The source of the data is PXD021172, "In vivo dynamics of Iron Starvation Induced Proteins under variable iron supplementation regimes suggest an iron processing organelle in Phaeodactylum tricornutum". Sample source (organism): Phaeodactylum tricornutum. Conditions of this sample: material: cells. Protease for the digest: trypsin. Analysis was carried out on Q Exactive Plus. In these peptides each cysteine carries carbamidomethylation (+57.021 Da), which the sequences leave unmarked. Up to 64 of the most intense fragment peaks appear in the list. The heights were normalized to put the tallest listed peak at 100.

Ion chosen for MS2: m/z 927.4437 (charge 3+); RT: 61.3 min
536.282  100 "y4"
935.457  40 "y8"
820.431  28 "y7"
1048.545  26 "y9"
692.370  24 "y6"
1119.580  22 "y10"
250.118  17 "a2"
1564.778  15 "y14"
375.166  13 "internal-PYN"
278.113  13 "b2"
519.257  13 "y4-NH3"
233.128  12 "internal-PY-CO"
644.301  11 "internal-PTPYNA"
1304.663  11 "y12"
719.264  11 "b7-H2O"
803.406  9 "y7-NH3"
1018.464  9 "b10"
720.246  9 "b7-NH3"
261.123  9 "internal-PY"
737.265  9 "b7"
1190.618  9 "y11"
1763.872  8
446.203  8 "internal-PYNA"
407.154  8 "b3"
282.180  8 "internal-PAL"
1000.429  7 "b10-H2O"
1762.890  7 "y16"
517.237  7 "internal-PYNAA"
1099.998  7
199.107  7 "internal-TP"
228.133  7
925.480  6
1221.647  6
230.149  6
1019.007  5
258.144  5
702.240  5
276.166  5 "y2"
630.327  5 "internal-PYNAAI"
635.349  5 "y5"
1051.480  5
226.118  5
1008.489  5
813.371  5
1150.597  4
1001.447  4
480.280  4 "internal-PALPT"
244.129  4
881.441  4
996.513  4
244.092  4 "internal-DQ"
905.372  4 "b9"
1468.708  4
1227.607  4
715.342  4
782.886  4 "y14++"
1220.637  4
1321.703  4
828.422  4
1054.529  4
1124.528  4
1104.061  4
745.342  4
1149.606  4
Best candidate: NYEGDGTPALPTPYNAAIDQGVPYTR (99%)
Monoisotopic mass: 2779.3089 Da; Matched intensity: 78%; Bond coverage: 16 of 25; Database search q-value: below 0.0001; Protein's organism: Phaeodactylum tricornutum; Neutral mass: 2779.309 Da; Stretches of unproven order: N1-Y2, G4-T7, P8-A9, P11-T12, P13-Y14, P23-Y24, T25-R26